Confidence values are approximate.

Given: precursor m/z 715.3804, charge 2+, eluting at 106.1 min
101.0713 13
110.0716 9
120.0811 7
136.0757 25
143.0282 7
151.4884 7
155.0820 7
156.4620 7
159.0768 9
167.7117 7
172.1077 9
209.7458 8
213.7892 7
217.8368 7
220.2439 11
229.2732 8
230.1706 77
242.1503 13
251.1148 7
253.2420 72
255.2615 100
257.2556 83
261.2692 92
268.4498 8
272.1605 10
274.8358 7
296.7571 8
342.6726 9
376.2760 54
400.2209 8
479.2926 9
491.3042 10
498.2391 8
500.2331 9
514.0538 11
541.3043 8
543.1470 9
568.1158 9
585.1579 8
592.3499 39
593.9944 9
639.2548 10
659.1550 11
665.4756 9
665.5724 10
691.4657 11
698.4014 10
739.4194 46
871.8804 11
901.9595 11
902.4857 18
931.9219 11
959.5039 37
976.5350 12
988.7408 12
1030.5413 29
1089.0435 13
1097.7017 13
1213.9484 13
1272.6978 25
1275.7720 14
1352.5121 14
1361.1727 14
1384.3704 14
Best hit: SALQAGYFTDK(tmt) (99%)
PTMs: a TMT 6/10/11-plex tag on K11
Chemical formula: C62[13C]4H101N14[15N]O20
Calculated mass: 1428.7452 Da
Error: +0.7 ppm
Share of listed intensity explained: 32%
Cleavages seen: 9 of 10
Fragment matches: imm. Q at 101.0713 | imm. F at 120.0811 | imm. Y at 136.0757 | b2 at 159.0768 | whole tag at 230.1706 | b3 at 272.1605 | y1 at 376.2760 | b4 at 400.2209 | y2 at 491.3042 | y3 at 592.3499 | y4 at 739.4194 | y5 at 902.4857 | y6 at 959.5039 | y7 at 1030.5413

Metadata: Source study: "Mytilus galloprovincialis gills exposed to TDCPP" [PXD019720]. The sample material stems from Mytilus galloprovincialis. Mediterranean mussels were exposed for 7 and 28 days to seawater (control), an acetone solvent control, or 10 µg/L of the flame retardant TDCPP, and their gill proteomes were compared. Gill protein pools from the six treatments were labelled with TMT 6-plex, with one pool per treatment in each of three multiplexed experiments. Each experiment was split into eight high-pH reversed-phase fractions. Experimental condition: run type: fraction series; material: gills; mixed conditions: control, solvent control (acetone) and TDCPP 10 µg/L at 7 and 28 days; extract: high pH reversed-phase peptide fraction; fraction: fraction 3. Cleaved with trypsin. Acquisition instrument: LTQ Orbitrap Elite.